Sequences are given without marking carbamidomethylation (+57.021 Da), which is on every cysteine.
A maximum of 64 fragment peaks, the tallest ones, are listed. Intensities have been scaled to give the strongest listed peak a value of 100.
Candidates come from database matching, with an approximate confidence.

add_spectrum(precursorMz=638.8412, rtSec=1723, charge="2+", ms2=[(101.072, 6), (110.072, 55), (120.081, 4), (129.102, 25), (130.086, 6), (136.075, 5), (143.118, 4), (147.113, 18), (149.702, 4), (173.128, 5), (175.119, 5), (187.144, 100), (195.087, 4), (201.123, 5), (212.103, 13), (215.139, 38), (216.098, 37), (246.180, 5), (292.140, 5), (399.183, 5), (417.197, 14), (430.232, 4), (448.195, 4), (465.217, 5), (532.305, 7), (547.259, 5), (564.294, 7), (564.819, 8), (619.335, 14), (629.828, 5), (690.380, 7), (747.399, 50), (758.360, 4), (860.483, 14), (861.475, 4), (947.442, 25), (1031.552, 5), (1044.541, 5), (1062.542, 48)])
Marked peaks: 101.072 is imm. Q, 129.102 is y1-H2O+, 130.086 is y1-NH3+, 147.113 is y1+, 173.128 is int LS-CO, 187.144 is a2+, 201.123 is int LS, 215.139 is b2+, 216.098 is int GAS, 246.180 is y2+, 399.183 is b4-H2O+, 417.197 is b4+, 532.305 is y5+, 619.335 is y6+, 690.380 is y7+, 747.399 is y8+, 860.483 is y9+, 1044.541 is y11-H2O+, 1062.542 is y11+
Match: TLSDLGASGQTVK
Match confidence: high
PTMs: none; Error: +0.6 ppm; Share of listed intensity explained: 70%; Cleavages seen: 8 of 12; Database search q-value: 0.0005; Protein match: Amino acid ABC transporter amino acid-binding protein (FRAAL6729, Q0RB36); Location: 165-177; Observed mass: 1275.668 Da; Order not fixed by the main ion series: T1-L2, S3-D4, G9-T11

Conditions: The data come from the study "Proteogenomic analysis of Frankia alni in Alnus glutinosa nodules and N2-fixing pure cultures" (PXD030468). The biological material was derived from Frankia alni. Experimental condition: strain: ACN14a. Digestion: trypsin. Spectra from Q Exactive HF.